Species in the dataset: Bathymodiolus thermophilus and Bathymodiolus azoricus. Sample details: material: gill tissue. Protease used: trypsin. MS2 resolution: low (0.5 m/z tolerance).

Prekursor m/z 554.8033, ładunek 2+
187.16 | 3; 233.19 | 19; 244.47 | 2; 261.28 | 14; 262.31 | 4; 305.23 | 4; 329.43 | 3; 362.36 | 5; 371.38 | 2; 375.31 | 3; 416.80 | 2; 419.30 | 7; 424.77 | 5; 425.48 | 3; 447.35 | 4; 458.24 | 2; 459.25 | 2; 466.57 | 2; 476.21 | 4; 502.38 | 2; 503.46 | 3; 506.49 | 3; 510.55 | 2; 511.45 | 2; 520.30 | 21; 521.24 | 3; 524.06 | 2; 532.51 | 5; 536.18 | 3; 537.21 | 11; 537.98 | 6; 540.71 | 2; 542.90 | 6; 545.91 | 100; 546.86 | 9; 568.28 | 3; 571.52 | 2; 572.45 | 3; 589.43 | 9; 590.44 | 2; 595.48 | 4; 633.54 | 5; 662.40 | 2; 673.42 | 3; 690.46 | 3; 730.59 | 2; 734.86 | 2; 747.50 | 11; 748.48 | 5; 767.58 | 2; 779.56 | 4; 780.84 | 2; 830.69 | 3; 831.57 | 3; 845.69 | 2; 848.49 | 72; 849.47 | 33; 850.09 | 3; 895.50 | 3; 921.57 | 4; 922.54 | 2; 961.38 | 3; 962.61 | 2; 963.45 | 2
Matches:
* FITNLTNGTK | 99%
Modified residues: none; Formula: C49H81N13O16; Error: -0.3 ppm; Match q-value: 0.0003; Observed mass: 1107.592 Da; Stretches of unproven order: F1-I2, G8-T9
Marked peaks: 233.19 (a2+) | 261.28 (b2+) | 305.23 (y3+) | 362.36 (b3+) | 419.30 (y4+) | 424.77 (y8++) | 459.25 (b4-NH3+) | 502.38 (y5-H2O+) | 520.30 (y5+) | 521.24 (y5+ iso1) | 545.91 (precursor-H2O++) | 572.45 (b5-NH3+) | 589.43 (b5+) | 590.44 (b5+ iso1) | 633.54 (y6+) | 673.42 (b6-NH3+) | 690.46 (b6+) | 747.50 (y7+) | 748.48 (y7+ iso1) | 831.57 (y8-NH3+) | 848.49 (y8+) | 849.47 (y8+ iso1) | 962.61 (b9+)